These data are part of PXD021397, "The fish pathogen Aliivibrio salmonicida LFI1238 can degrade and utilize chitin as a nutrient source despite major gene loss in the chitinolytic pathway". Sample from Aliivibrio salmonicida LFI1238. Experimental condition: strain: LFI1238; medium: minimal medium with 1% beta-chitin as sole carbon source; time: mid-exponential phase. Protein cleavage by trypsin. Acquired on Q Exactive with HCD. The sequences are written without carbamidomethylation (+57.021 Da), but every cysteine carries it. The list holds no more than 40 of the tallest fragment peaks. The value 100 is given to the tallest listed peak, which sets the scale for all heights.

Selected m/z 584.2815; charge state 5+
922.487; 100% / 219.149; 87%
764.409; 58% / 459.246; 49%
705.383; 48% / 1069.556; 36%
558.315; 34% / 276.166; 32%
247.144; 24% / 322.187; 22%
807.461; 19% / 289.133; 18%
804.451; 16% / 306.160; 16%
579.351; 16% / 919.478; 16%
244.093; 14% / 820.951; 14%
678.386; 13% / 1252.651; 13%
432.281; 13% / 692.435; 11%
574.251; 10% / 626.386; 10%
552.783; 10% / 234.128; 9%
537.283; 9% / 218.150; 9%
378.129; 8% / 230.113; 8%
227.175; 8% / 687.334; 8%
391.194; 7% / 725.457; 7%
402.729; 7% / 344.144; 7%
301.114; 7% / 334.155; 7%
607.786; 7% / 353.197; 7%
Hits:
1. WFNEEKGFGFITQDNGGADVFVHFR, probability 0.90
Bonds covered: 8 of 24
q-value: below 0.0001
Order not shown by the fragments: W1-F2, N3-N15, G16-A18, F24-R25
Fragment ions: 244.093 = int(GAD); 301.114 = int(GGAD); 306.160 = a2; 322.187 = y2; 334.155 = b2; 353.197 = y5++; 402.729 = y6++; 459.246 = y3; 552.783 = y10++; 558.315 = y4; 705.383 = y5; 804.451 = y6; 919.478 = y7
Probable co-eluting peptide: VFDDLFTIAK/2 at m/z 584.82, with 218.150 = y2; 247.144 = b2; 432.281 = y4; 579.351 = y5; 692.435 = y6; 807.461 = y7; 922.487 = y8; 1069.556 = y9